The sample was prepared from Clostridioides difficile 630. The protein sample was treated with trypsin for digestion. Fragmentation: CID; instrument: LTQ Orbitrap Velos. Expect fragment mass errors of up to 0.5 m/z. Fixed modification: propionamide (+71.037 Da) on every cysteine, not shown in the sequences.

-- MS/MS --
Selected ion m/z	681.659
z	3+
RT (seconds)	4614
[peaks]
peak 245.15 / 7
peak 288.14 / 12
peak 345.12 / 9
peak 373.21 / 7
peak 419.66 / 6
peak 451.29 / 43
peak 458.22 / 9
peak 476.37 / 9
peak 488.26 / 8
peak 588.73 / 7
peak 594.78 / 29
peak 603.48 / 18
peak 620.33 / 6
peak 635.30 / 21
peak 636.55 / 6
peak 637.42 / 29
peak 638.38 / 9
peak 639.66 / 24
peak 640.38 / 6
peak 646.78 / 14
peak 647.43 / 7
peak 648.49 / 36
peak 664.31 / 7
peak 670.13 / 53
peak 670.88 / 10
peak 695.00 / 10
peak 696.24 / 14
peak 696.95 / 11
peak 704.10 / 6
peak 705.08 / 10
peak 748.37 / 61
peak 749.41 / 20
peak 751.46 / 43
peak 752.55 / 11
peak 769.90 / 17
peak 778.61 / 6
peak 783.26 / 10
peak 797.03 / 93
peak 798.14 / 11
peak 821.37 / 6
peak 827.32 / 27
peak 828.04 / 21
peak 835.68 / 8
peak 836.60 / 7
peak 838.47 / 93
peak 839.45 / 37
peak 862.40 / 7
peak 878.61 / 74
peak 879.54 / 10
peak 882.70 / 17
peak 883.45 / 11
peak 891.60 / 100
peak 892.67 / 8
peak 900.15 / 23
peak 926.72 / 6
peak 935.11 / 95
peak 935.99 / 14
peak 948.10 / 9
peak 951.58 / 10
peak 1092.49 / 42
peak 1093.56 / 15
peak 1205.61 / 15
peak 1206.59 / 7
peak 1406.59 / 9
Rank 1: MIQDFINDDLSNWYIR
Confidence in the match: 0.99
Chemical formula: C92H135N23O28S | Share of listed intensity explained: 66% | Backbone bonds with an ion: 13 of 15 | From protein: Isoleucine--tRNA ligase (ileS, Q182V2) | Residues: 708-723 | Protein's organism: Clostridioides difficile
Labelled peaks:
ion	m/z
y(2)	288.14
y(3)	451.29
y(4)	637.42
y(5)	751.46
y(6)	838.47
y(6)++	419.66
y(7)	951.58
y(7)++	476.37
y(10)++	648.49
y(11)++	705.08
y(12)++	778.61
y(14)++	900.15
b(2)	245.15
b(3)	373.21
b(4)	488.26
b(5)	635.30
b(6)	748.37
b(7)	862.40
b(9)	1092.49
b(10)	1205.61
b(10)++	603.48
b(11)++	646.78
b(12)	1406.59
b(12)++	704.10
b(13)++	797.03
b(14)++	878.61
b(15)++	935.11
y(4)-NH3	620.33
y(6)-NH3	821.37
b(12)-H2O++	695.00
y(4) isotope	638.38
b(6) isotope	749.41
y(5) isotope	752.55
y(6) isotope	839.45
b(9) isotope	1093.56
b(10) isotope	1206.59